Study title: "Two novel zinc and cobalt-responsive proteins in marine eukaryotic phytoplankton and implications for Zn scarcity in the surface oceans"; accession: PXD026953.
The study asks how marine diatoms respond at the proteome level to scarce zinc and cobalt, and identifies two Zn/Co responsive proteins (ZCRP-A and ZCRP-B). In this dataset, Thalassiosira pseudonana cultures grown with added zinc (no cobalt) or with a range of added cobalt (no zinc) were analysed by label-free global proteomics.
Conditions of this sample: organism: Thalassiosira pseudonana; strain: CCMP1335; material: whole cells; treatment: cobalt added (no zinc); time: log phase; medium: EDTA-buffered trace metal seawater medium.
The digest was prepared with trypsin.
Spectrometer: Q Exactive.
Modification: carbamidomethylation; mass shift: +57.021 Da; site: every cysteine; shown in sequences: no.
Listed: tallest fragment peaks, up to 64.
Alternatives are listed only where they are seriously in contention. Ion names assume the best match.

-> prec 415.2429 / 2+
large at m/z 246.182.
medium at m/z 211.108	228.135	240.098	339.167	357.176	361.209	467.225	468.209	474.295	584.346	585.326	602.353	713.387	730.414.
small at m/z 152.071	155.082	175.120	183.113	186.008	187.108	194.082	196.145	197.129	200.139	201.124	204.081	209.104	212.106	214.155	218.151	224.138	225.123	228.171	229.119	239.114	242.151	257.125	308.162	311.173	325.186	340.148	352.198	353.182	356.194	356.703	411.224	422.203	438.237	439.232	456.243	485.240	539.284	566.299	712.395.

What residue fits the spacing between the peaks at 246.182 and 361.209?
The distance between the peaks is 115.027, which fits the residue mass of aspartate (D), 115.027.

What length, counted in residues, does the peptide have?
A total of 7 residues.

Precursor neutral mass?
In daltons, 828.471, from (m/z − 1.00728) × 2.

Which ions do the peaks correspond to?
200.14: a2, 201.12: internal LD-CO, 211.11: b2-NH3, 214.16: internal QL-CO, 228.14: b2, 228.17: y2-H2O, 229.12: internal LD, 242.15: internal QL, 246.18: y2, 257.13: internal QQ, 339.17: b3-NH3, 356.19: b3, 356.70: y6-H2O++, 357.18: internal QLD, 361.21: y3, 456.24: internal QLDV, 474.30: y4, 485.24: internal QQLD, 566.30: b5-H2O, 584.35: y5-H2O, 585.33: y5-NH3, 602.35: y5, 712.40: y6-H2O, 713.39: y6-NH3, 730.41: y6

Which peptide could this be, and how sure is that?
VQQLDVK (0.99)

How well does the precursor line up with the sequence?
The error is +0.9 ppm relative to the theoretical m/z of 415.2425.

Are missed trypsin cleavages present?
No missed cleavages.

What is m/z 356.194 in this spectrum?
The ion b3 accounts for m/z 356.194: the first 3 residues (VQQ), charge 1+.